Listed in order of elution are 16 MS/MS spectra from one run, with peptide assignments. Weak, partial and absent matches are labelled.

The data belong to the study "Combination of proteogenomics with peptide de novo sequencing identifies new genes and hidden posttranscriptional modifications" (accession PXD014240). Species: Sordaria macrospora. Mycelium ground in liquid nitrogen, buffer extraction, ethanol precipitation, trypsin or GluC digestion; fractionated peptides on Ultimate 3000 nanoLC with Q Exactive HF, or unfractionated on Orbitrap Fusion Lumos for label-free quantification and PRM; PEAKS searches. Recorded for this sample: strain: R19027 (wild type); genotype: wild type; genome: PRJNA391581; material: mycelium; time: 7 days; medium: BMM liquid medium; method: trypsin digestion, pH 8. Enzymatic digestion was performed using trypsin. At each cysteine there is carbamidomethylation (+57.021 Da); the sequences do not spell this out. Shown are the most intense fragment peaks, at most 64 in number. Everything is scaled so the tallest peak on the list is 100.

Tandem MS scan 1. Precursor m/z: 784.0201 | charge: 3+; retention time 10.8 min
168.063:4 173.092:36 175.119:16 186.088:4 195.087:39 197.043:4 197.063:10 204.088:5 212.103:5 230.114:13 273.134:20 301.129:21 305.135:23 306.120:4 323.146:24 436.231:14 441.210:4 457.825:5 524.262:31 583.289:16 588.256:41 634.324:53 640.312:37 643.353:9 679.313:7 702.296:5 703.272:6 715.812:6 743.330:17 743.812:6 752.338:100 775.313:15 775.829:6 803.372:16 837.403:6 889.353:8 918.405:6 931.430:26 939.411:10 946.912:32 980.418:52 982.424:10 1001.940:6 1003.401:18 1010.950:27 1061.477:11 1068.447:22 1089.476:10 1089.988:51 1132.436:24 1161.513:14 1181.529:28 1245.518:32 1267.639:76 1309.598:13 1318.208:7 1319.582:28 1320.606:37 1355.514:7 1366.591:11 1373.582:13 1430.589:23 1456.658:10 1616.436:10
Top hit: TAGTGAGYNTHGTTEGAYGPHSSR
Confidence in the match: 90%
Peak assignments: y6 (640.312) | b2 (173.092) | y12-NH3 (1245.518) | y13 (1319.582) | y9 (931.430) | y1 (175.119) | y7 (803.372) | y5 (583.289) | y11 (1161.513) | b3 (230.114) | y22++ (1089.476) | y14 (1456.658) | b8 (679.313) | y20-NH3++ (1001.940) | b3-H2O (212.103) | b6-H2O (441.210)

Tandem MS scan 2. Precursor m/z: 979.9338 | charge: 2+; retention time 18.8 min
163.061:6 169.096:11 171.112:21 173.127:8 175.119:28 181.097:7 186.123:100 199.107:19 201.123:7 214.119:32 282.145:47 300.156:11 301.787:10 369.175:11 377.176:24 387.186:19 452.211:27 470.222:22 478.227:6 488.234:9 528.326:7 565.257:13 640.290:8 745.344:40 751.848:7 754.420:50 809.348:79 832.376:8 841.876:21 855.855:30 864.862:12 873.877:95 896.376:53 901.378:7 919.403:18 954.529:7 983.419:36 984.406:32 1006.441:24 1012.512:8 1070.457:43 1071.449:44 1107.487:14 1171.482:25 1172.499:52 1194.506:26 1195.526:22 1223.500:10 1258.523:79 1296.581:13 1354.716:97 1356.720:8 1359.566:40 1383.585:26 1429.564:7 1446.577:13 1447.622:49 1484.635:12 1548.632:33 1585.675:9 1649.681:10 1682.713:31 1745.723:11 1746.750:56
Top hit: NVPTTSTSTSSSPM[Oxidation]STSDR
Confidence in the match: 99%
Peak assignments: a2 (186.123) | y12 (1258.523) | y7 (809.348) | y8 (896.376) | int(PTT-H2O) (282.145) | y10 (1070.457) | y13 (1359.566) | y7-CH4SO (745.344) | y9 (983.419) | b2 (214.119) | y1 (175.119) | y11 (1171.482) | y3 (377.176) | y10-CH4SO (1006.441) | int(PTTS) (387.186) | y11-CH4SO (1107.487) | y14 (1446.577) | y5 (565.257) | y17-NH3++ (864.862) | y17 (1745.723) | int(PTT) (300.156) | int(PTTST) (488.234) | y8-CH4SO (832.376) | y14-NH3 (1429.564) | y4 (478.227)

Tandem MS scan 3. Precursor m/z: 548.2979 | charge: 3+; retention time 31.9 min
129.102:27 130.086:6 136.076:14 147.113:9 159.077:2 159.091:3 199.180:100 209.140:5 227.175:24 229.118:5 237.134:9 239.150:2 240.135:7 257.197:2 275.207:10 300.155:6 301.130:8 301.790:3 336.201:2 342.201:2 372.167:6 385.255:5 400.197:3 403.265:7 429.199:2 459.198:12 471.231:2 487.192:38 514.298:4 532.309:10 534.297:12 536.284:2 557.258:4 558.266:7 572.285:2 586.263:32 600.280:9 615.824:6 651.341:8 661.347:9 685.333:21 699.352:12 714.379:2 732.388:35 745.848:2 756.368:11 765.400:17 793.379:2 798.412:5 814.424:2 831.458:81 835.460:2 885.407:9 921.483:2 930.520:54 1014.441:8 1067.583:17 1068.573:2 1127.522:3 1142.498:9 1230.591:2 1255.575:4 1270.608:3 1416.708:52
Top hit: LLDAYHVVAEEQKK
Confidence in the match: 99%
Peak assignments: a2 (199.180) | y7 (831.458) | y8 (930.520) | y12 (1416.708) | int(DAYH) (487.192) | y6 (732.388) | y1-H2O (129.102) | b2 (227.175) | y9 (1067.583) | y13++ (765.400) | Imm-Y (136.076) | y9++ (534.297) | y2 (275.207) | y4 (532.309) | y1 (147.113) | int(HV) (237.134) | y5 (661.347) | y11++ (651.341) | int(YH) (301.130) | y3 (403.265) | y1-NH3 (130.086) | int(LDA) (300.155) | y10++ (615.824) | int(AYH) (372.167) | int(HV-CO) (209.140) | y3-H2O (385.255) | int(LD) (229.118) | y4-H2O (514.298) | int(YHV) (400.197) | int(HVV) (336.201) | b3 (342.201) | int(AYHV) (471.231) | int(VAEE) (429.199) | y6-H2O (714.379) | y7-NH3 (814.424) | y2-H2O (257.197)

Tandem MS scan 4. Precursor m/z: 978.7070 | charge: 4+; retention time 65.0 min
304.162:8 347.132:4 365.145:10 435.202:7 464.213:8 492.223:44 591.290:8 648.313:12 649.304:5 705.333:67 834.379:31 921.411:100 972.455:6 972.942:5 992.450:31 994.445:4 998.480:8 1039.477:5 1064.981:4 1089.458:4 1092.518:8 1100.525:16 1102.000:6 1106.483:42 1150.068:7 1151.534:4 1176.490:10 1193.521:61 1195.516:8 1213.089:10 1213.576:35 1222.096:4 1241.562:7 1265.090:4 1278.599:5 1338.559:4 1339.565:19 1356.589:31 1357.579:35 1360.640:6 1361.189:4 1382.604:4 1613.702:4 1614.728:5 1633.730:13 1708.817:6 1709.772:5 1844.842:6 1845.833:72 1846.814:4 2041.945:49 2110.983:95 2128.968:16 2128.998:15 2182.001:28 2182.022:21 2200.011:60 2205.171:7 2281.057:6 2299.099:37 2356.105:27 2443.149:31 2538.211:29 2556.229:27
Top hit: YSNVSFMGAQRPHGTPDPVSAVGSLYSNASEGGVGMER
Confidence in the match: 99%
Peak assignments: y9 (921.411) | b20-H2O (2110.983) | b17 (1845.833) | y7 (705.333) | y12 (1193.521) | b21 (2200.011) | b19 (2041.945) | y4 (492.223) | y11 (1106.483) | b22 (2299.099) | b24-NH3++ (1213.576) | y8 (834.379) | y10 (992.450) | y13 (1356.589) | b24 (2443.149) | b25-H2O (2538.211) | y22 (2182.001) | b23 (2356.105) | b25 (2556.229) | b21-H2O (2182.022) | y13-NH3 (1339.565) | b21++ (1100.525) | b20 (2128.998) | b15 (1633.730) | y6 (648.313) | b3 (365.145) | b24-H2O++ (1213.089) | y12-NH3 (1176.490) | y2 (304.162) | y5 (591.290) | b4 (464.213) | b11 (1241.562) | b22++ (1150.068) | y3 (435.202) | b22-H2O (2281.057) | b25++ (1278.599) | b20++ (1064.981) | y13-H2O (1338.559) | b24++ (1222.096) | y16 (1613.702) | b3-H2O (347.132) | y11-NH3 (1089.458)

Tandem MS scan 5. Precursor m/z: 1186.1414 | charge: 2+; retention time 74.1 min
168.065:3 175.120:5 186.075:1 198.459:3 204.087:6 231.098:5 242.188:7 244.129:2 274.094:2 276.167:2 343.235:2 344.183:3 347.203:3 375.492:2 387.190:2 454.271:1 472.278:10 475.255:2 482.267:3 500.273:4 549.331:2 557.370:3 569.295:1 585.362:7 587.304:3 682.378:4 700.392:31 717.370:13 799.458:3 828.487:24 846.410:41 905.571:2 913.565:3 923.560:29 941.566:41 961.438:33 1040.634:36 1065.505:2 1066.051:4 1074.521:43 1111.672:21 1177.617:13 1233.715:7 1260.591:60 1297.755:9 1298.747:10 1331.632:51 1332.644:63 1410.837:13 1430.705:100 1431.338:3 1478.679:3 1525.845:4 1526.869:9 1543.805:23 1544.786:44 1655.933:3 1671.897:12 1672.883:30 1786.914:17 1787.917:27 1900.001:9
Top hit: LKTEIDKIVAWLDENQQATR
Confidence in the match: 90%
Peak assignments: y12 (1430.705) | y11 13C (1332.644) | y10 (1260.591) | y11 (1331.632) | y9 (1074.521) | b8 (941.566) | y7 (846.410) | b9 (1040.634) | y8 (961.438) | b6 (700.392) | b8-H2O (923.560) | y15 13C (1787.917) | b7 (828.487) | y13 (1543.805) | b10 (1111.672) | y15 (1786.914) | y6 (717.370) | prec-NH3++ (1177.617) | b12 (1410.837) | y14 (1671.897) | b4 (472.278) | b11 13C (1298.747) | b11 (1297.755) | y16 (1900.001) | b2 (242.188) | b5 (585.362) | y1 (175.120) | int(TE) (231.098) | b6-H2O (682.378) | b13 (1525.845) | int(TEI) (344.183) | y3 (347.203) | a5 (557.370) | int(DK) (244.129) | b3 (343.235) | y2 (276.167) | b4-H2O (454.271)

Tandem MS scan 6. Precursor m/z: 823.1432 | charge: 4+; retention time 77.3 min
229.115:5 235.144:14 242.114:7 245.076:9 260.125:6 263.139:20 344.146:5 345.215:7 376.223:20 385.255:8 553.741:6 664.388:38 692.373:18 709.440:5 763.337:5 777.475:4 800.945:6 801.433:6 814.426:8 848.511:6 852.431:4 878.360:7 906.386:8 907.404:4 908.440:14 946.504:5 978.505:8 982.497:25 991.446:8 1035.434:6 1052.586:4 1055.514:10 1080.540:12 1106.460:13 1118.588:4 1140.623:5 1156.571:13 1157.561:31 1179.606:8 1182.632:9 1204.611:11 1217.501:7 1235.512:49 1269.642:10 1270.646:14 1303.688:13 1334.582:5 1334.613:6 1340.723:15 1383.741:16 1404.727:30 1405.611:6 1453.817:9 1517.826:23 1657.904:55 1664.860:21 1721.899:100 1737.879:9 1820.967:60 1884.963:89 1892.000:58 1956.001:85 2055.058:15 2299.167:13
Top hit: AETGKEM[Oxidation]DLDEVAYGFLTVANETM[Oxidation]TRPIR
Confidence in the match: 90%
Peak assignments: y15 (1721.899) | y16 (1884.963) | y17 (1956.001) | y16-CH4SO (1820.967) | y17-CH4SO (1892.000) | y15-CH4SO (1657.904) | b11 (1235.512) | y12 (1404.727) | y13 (1517.826) | y14 (1664.860) | y12-CH4SO (1340.723) | y18 (2055.058) | b10 (1106.460) | y11 (1303.688) | y20 (2299.167) | y10 (1204.611) | int(DE) (245.076) | y13-CH4SO (1453.817) | b9 (991.446) | y17++ (978.505) | y3 (385.255) | b11-H2O (1217.501) | b8 (878.360) | b13 (1405.611) | b10++ (553.741) | b12 (1334.582) | int(DLD) (344.146) | b7 (763.337) | y17-CH4SO++ (946.504)

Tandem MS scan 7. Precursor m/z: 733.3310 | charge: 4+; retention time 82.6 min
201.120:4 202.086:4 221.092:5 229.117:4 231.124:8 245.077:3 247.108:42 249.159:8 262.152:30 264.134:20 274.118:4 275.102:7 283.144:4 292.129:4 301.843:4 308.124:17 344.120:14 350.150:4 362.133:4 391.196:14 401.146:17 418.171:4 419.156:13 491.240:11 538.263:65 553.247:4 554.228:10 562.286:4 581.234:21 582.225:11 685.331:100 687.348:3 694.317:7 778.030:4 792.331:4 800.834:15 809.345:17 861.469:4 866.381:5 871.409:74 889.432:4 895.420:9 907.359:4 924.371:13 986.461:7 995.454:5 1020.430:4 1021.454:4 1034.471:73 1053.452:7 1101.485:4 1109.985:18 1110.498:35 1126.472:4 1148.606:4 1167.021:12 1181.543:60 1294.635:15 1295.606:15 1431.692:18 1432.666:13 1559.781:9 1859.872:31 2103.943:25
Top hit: QYSGYLDDEANDKHLFYWFFESR
Confidence in the match: 99%
Peak assignments: y5 (685.331) | y6 (871.409) | y7 (1034.471) | y4 (538.263) | y8 (1181.543) | y14 (1859.872) | y2 (262.152) | y16 (2103.943) | b5-H2O (581.234) | a2 (264.134) | y10 (1431.692) | y17++ (1109.985) | int(YSG) (308.124) | b7-H2O (809.345) | y9 (1294.635) | y3 (391.196) | b8-H2O (924.371) | b4-NH3 (419.156) | b5-NH3 (582.225) | y11 (1559.781) | y15-NH3++ (986.461) | b2-NH3 (275.102) | b6-H2O (694.317) | b15-H2O++ (866.381) | int(GY) (221.092) | b2-H2O (274.118) | y17-NH3++ (1101.485) | b2 (292.129) | y18+++ (778.030) | b17-H2O++ (1021.454) | int(LD) (229.117) | b3-NH3 (362.133) | int(YW) (350.150) | b4-H2O (418.171) | int(DE) (245.077)

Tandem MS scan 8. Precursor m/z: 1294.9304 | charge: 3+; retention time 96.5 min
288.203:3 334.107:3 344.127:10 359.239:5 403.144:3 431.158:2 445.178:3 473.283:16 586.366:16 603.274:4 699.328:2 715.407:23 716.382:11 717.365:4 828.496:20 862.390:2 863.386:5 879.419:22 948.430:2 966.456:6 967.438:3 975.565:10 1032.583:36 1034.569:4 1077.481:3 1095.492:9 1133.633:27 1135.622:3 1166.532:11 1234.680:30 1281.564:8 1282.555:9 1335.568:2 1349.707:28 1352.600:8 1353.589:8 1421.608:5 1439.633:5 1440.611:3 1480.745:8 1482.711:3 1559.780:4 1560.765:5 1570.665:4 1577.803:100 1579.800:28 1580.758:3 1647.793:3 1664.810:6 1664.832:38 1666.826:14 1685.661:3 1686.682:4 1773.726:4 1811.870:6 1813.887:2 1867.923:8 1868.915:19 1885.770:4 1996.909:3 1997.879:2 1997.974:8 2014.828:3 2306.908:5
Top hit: KSDASNLYSEADASMDSLEGFSPMDTTGFIEINAIR
Confidence in the match: 99%
Peak assignments: y14 (1577.803) | y15 (1664.832) | y9 (1032.583) | y11 (1234.680) | y12 (1349.707) | y10 (1133.633) | y6 (715.407) | b8 (879.419) | y7 (828.496) | y17 (1868.915) | y4 (473.283) | y5 (586.366) | b11 (1166.532) | y8 (975.565) | int(PMD) (344.127) | b10 (1095.492) | y13 (1480.745) | b13 (1352.600) | y18 (1997.974) | b12 (1281.564) | b9 (966.456) | y14-NH3 (1560.765) | b14 (1439.633) | y3 (359.239) | b14-H2O (1421.608) | y14-H2O (1559.780) | b15 (1570.665) | b6 (603.274) | y2 (288.203) | int(PMDT) (445.178) | b19 (2014.828) | int(SEAD) (403.144) | b10-H2O (1077.481) | int(SMD) (334.107) | y15-NH3 (1647.793) | b7-NH3 (699.328) | b13-NH3 (1335.568) | int(SPMD) (431.158) | b8-NH3 (862.390) | b9-H2O (948.430)

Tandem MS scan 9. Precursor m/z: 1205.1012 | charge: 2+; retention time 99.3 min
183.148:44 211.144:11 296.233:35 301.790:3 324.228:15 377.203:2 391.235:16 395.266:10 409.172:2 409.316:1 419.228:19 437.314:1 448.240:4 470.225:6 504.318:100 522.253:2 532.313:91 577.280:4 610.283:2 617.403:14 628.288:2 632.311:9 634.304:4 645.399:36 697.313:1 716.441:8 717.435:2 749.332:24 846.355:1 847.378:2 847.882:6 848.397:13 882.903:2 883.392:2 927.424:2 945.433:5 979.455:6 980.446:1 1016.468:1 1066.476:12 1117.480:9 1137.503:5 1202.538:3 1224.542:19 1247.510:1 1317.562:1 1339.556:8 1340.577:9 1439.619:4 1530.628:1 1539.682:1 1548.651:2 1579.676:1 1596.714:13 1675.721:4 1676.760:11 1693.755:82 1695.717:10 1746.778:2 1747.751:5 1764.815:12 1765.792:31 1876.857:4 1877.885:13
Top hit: [Gln->pyro-Glu]-QPLPIIAPGTVDSASMVGDEATEK
Confidence in the match: 98%
Peak assignments: a5 (504.318) | b5 (532.313) | y17 (1693.755) | int(PL-CO) (183.148) | b6 (645.399) | y7 (749.332) | y12 (1224.542) | b4 (419.228) | a4 (391.235) | int(LPI) (324.228) | a6 (617.403) | y19 (1877.885) | y8 (848.397) | y16 (1596.714) | y18 (1764.815) | y10 (1066.476) | y17-NH3 (1676.760) | int(PL) (211.144) | int(PIIA) (395.266) | y13 (1339.556) | b7 (716.441) | int(PGTVD) (470.225) | y9 (979.455) | y18-NH3 (1747.751) | y11 (1137.503) | y5 (577.280) | y4 (448.240) | y18++ (882.903) | y3 (377.203) | y17++ (847.378) | y18-H2O (1746.778) | y15 (1539.682) | y16-NH3 (1579.676) | int(LPII) (437.314)

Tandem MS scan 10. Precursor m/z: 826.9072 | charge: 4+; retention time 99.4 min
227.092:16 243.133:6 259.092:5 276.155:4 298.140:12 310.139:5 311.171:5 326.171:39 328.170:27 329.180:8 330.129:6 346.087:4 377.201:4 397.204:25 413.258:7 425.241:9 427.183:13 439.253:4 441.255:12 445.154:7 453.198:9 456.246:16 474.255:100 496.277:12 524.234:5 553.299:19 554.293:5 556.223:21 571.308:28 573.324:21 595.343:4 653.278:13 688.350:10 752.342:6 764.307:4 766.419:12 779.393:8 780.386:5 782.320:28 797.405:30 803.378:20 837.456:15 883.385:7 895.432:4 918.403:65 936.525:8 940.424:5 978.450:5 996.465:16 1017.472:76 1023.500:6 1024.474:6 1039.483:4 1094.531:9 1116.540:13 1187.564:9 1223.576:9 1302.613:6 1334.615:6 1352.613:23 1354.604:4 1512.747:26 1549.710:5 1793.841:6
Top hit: QSILEPEPEAEEPVMLPLDAVVDDDVPTEK
Confidence in the match: 99%
Peak assignments: y4 (474.255) | y9 (1017.472) | y8 (918.403) | int(EPV) (326.171) | b7 (797.405) | b5 (571.308) | int(PVM) (328.170) | y14 (1512.747) | b12 (1352.613) | y5 (573.324) | int(PEAEE) (556.223) | y7 (803.378) | b5-H2O (553.299) | y4-H2O (456.246) | int(PEPEAE) (653.278) | y10 (1116.540) | int(EPEA) (427.183) | int(PVML) (441.255) | int(PLDAV) (496.277) | int(PEA) (298.140) | y6 (688.350) | int(EPEP) (453.198) | b11 (1223.576) | b10 (1094.531) | b4-NH3 (425.241) | b7-H2O (779.393) | b3 (329.180) | int(VDDD) (445.154) | b9 (1023.500) | y12 (1302.613) | int(EAE) (330.129) | int(LE) (243.133) | b12-H2O (1334.615) | b3-H2O (311.171) | int(PEPEA) (524.234) | int(EE) (259.092) | int(DDD) (346.087) | int(LPLD) (439.253) | y2 (276.155) | y3 (377.201) | int(PLDAVV) (595.343)

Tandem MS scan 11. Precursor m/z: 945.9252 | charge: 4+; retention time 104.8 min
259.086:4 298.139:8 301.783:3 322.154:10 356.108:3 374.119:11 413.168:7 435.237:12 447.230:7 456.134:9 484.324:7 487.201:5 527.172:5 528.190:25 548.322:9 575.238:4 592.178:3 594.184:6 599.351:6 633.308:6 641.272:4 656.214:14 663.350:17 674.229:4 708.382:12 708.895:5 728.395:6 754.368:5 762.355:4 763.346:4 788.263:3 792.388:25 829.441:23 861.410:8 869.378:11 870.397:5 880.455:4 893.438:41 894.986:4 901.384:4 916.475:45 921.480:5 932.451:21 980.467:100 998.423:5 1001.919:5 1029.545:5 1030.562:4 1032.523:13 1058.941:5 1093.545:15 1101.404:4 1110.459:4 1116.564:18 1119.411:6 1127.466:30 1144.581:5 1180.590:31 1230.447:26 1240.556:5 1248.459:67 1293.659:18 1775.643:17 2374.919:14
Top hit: EGDGDAEMKDAEPEADDILDEEILSLSTEDILM[Oxidation]R
Confidence in the match: 90%
Peak assignments: y8 (980.467) | b12 (1248.459) | y8-CH4SO (916.475) | y7 (893.438) | y10 (1180.590) | b12-H2O (1230.447) | int(PEADD) (528.190) | y6 (792.388) | y7-CH4SO (829.441) | y11 (1293.659) | y5 (663.350) | b17 (1775.643) | y9 (1093.545) | b7-H2O (656.214) | b22 (2374.919) | y3 (435.237) | int(DEE) (374.119) | y2 (322.154) | b5-H2O (456.134) | y4 (548.322) | int(AEP) (298.139) | int(DAEP) (413.168) | y4-CH4SO (484.324) | y7++ (447.230) | y5-CH4SO (599.351) | b11 (1119.411) | y6-CH4SO (728.395) | b20++ (1058.941) | b6-H2O (527.172) | int(LDEE) (487.201) | int(PEADDI) (641.272) | b7 (674.229) | b11-H2O (1101.404) | int(DEE-H2O) (356.108)

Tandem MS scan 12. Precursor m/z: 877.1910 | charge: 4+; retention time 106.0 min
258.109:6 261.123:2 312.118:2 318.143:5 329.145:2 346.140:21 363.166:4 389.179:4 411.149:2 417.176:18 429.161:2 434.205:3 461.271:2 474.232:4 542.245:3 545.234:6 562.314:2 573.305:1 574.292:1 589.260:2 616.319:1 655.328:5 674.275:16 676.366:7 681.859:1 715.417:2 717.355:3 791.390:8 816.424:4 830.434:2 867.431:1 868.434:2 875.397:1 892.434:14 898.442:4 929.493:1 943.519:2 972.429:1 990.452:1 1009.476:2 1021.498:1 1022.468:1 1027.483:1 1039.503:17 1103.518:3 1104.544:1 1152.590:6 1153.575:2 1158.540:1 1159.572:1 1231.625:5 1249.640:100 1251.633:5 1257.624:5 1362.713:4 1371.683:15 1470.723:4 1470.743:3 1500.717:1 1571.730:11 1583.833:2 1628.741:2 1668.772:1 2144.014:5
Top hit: [Gln->pyro-Glu]-QAYAQEPDSELLKDPYVNVLPLFTDNTSNIK
Confidence in the match: 99%
Peak assignments: y11 (1249.640) | b3 (346.140) | b4 (417.176) | y9 (1039.503) | b6 (674.275) | y8 (892.434) | b14 (1571.730) | y7 (791.390) | y6 (676.366) | int(QE) (258.109) | b5 (545.234) | y10 (1152.590) | y11-H2O (1231.625) | b19 (2144.014) | a3 (318.143) | int(PDSELL) (655.328) | a4 (389.179) | y12 (1362.713) | int(PYVN) (474.232) | int(YAQ) (363.166) | int(AYAQ) (434.205) | int(PDSEL) (542.245) | int(AQE) (329.145) | int(PY) (261.123) | y5 (562.314) | y4 (461.271) | int(EPDS) (429.161) | b15 (1668.772) | y9-H2O (1021.498) | y8-NH3 (875.397) | y11-H2O++ (616.319) | y9-NH3 (1022.468) | y12++ (681.859) | int(PYVNV) (573.305)

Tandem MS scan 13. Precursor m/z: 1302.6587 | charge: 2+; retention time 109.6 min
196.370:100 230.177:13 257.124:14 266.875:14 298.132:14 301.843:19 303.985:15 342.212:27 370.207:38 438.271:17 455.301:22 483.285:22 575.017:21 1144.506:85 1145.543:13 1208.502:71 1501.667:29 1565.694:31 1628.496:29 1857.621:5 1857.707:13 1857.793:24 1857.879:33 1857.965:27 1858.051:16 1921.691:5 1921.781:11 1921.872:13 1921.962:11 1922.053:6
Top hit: LGGAAILSPIFGWLPSM[Oxidation]M[Oxidation]NSPAWR
Confidence in the match: 60%
Lower-ranked matches: anything else (confidence 40%)
Peak assignments: y10 (1208.502) | b5 (370.207) | a5 (342.212) | b6 (483.285) | a6 (455.301) | y16 (1921.872)

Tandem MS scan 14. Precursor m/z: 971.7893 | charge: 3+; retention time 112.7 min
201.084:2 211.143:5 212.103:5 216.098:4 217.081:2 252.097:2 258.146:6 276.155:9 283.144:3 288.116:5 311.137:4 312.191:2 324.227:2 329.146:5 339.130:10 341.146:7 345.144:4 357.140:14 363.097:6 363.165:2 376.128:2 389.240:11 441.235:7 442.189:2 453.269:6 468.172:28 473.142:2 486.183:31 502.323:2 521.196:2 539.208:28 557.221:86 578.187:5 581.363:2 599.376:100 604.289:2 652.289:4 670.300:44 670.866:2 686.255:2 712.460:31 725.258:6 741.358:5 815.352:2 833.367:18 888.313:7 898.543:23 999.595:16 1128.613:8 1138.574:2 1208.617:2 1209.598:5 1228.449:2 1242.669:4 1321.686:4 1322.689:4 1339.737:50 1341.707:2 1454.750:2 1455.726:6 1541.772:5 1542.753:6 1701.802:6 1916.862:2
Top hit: QTGSEALYFSQCSDPNETWLPLLEK
Confidence in the match: 99%
Peak assignments: y5 (599.376) | b6-NH3 (557.221) | y11 (1339.737) | b7-NH3 (670.300) | b5-NH3 (486.183) | y6 (712.460) | y7 (898.543) | b8-NH3 (833.367) | y8 (999.595) | b4-NH3 (357.140) | y3 (389.240) | y2 (276.155) | y9 (1128.613) | int(PNE) (341.146) | y2-H2O (258.146) | int(CSD) (363.097) | int(PLLE) (453.269) | y14 (1701.802) | int(LP) (211.143) | b2-H2O (212.103) | int(PNETWL) (741.358) | y13 (1541.772) | y10 (1242.669) | int(SQ) (216.098) | y11-NH3 (1322.689) | int(YF) (311.137) | int(YF-CO) (283.144) | int(SE) (217.081) | y12 (1454.750) | int(FSQ) (363.165) | int(SQC) (376.128) | int(LPL) (324.227) | y5-H2O (581.363) | y4 (502.323)

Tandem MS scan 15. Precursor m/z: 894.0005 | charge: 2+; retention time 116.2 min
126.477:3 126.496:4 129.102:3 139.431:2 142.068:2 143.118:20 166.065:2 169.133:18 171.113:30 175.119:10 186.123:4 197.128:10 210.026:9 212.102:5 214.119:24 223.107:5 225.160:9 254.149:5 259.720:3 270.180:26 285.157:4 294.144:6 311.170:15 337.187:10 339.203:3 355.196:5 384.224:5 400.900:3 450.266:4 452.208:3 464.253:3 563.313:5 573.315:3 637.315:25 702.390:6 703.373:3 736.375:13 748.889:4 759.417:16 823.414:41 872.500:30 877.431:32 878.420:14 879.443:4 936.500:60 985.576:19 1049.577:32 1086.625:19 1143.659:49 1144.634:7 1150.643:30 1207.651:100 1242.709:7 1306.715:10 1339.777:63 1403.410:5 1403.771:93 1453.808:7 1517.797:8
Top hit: GIVNPVGTILSVAM[Oxidation]MLR
Confidence in the match: 50%
Lower-ranked matches: GIVNPVGTILSVAMM[Oxidation]LR (confidence 45%)
These differ only in where the modification sits.
Peak assignments for the leading candidate: y11 (1207.651) | y13 (1403.771) | y13-CH4SO (1339.777) | y8 (936.500) | y11-CH4SO (1143.659) | y7 (823.414) | y9 (1049.577) | y8-CH4SO (872.500) | b2 (171.113) | b3 (270.180) | y5 (637.315) | int(VN) (214.119) | a2 (143.118) | y10-CH4SO (1086.625) | int(PV-CO) (169.133) | y14++ (759.417) | int(VNP) (311.170) | y6 (736.375) | y12 (1306.715) | y1 (175.119) | int(PV) (197.128) | y14-CH4SO (1453.808) | y13++ (702.390) | b4 (384.224) | int(PVG) (254.149) | int(NP) (212.102) | b6-NH3 (563.313) | int(PVGT) (355.196) | int(VN-CO) (186.123) | y5-CH4SO (573.315) | b5-NH3 (464.253)

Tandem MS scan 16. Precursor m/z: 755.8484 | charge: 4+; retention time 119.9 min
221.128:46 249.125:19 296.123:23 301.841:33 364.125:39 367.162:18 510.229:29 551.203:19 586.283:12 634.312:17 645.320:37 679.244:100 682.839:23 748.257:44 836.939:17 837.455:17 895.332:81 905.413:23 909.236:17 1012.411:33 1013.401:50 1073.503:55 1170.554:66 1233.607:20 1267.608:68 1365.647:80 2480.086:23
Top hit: [Gln->pyro-Glu]-QHDWESFVPDTALFPPPPAFFTGYDR
Confidence in the match: 90%
Peak assignments: b5 (679.244) | b7-H2O (895.332) | y11 (1267.608) | y10 (1170.554) | y9 (1073.503) | int(FT-CO) (221.128) | b6-H2O (748.257) | b3 (364.125) | int(PDTALF) (645.320) | b8 (1012.411) | y4 (510.229) | y12++ (682.839) | y7 (905.413) | int(FT) (249.125) | y11++ (634.312)